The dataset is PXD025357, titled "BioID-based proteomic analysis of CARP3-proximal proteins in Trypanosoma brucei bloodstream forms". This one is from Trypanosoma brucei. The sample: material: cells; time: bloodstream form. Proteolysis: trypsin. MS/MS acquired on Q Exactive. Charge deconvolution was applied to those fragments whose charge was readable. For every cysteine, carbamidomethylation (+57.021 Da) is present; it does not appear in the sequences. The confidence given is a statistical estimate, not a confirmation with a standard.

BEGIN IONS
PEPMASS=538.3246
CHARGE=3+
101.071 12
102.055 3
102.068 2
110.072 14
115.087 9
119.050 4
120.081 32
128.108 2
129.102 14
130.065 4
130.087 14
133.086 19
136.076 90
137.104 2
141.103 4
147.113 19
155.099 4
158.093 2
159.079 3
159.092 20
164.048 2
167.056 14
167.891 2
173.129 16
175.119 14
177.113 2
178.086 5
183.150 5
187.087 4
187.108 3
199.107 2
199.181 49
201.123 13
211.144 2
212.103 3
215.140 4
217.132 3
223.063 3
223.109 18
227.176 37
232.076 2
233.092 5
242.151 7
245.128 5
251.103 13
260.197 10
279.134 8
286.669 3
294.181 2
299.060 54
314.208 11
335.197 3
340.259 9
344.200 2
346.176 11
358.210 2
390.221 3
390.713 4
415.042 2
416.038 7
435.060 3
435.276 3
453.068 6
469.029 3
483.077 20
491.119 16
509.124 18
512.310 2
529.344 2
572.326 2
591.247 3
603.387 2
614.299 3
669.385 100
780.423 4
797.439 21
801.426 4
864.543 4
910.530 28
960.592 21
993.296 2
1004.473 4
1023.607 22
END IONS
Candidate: YSLLILLQPHLFR
Confidence in the match: 0.99
Mods: none
Calculated mass: 1611.9501 Da
Share of listed intensity explained: 59%
Backbone bonds with an ion: 8 of 12
Neutral mass: 1611.952 Da
Residues the ladder does not order: Y1-S2, L11-F12
Peak labels: 101.071 imm Q, 110.072 imm H, 120.081 imm F, 136.076 imm Y, 158.093 y1-NH3, 173.129 SL-CO internal, 175.119 y1, 199.181 LL-CO internal, 201.123 SL internal, 223.109 a2, 227.176 LL internal, 233.092 b2-H2O, 242.151 LQ internal, 251.103 b2, 286.669 y4^2+, 314.208 SLL internal, 335.197 y5^2+, 340.259 LLI internal, 346.176 b3-H2O, 390.713 y6-NH3^2+, 435.276 y3, 512.310 y8^2+, 572.326 y4, 669.385 y5, 780.423 y6-NH3, 797.439 y6, 910.530 y7, 1023.607 y8